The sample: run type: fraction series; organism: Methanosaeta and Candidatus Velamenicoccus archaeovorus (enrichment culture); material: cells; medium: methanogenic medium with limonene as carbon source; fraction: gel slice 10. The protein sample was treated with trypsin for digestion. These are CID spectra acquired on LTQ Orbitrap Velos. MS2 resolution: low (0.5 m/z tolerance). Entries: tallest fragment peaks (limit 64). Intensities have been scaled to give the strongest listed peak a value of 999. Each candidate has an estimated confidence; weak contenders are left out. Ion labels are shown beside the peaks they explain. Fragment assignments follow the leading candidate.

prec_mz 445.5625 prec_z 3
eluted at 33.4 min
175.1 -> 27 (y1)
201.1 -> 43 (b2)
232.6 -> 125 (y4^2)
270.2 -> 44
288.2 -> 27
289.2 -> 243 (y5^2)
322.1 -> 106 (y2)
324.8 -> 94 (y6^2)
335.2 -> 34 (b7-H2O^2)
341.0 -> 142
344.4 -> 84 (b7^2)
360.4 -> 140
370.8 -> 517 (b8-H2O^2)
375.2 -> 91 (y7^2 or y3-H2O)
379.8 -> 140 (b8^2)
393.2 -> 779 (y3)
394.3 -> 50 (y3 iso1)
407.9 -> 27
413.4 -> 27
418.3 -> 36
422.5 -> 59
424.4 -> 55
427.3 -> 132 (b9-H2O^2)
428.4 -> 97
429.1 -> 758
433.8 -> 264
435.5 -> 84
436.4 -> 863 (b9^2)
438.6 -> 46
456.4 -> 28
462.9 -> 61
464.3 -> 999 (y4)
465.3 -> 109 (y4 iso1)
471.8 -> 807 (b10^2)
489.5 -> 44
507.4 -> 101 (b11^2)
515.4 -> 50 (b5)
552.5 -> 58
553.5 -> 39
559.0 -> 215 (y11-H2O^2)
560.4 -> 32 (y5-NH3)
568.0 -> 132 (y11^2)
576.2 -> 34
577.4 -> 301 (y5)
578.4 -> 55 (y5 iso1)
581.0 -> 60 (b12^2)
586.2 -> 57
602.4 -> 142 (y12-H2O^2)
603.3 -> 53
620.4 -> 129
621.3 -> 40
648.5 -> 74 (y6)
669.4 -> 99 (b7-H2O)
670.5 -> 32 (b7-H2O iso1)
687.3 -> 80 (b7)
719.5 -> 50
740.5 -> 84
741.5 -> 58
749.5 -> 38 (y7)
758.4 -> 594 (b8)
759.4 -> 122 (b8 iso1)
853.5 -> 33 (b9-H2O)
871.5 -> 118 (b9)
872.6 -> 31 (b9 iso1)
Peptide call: LSANEATAIAAM(ox)R
Assignment confidence: 0.99
Close rivals: none
Modifications: oxidation on M12
Elemental formula: C54H95N17O20S
Calculated mass: 1333.6660 Da
Mass error: -0.2 ppm
Bond coverage: 9 of 12
Neutral mass: 1333.666 Da